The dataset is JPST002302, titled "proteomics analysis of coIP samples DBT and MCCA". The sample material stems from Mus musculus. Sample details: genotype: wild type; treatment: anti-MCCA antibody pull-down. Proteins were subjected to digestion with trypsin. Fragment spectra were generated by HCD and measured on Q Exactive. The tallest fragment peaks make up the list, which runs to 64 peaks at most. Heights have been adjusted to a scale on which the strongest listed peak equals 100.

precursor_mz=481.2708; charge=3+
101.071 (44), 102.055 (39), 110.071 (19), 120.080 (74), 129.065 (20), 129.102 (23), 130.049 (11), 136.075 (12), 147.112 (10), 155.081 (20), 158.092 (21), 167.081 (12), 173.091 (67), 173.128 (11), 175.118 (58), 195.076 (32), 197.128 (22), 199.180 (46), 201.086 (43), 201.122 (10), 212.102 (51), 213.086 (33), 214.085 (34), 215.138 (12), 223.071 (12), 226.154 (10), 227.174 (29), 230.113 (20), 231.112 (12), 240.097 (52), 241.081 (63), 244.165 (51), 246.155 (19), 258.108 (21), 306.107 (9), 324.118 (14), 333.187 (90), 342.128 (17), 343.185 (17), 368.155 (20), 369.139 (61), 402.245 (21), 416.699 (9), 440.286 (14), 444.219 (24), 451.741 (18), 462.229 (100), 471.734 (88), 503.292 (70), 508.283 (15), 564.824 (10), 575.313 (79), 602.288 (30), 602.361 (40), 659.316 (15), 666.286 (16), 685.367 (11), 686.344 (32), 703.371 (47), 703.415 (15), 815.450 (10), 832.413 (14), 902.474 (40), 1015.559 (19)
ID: AEILLSSC[+57.0215]KPVPK (0.90)
Mods: carbamidomethylation on C8 | Elemental formula: C64H112N16O19S | Theoretical neutral mass: 1440.8010 Da | Precursor mass error: -7.2 ppm | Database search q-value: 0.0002 | From protein: Nexilin (Nexn, A0A0G2JEX1) | Protein positions: 8-20 | Organism: Mus musculus | Measured neutral mass: 1440.791 Da | Order not shown by the fragments: A1-E2, S7-K9, P10-V11
Interpreted peaks: a2+ 173.091 | y2+ 244.165 | b2+ 201.086 | y8+ 902.474 | E immonium 102.055 | y1-H2O+ 129.102 | y9+ 1015.559 | y8++ 451.741 | y9++ 508.283 | y4+ 440.286 | y1+ 147.112 | y10++ 564.824 | y2-H2O+ 226.154 | y7+ 815.450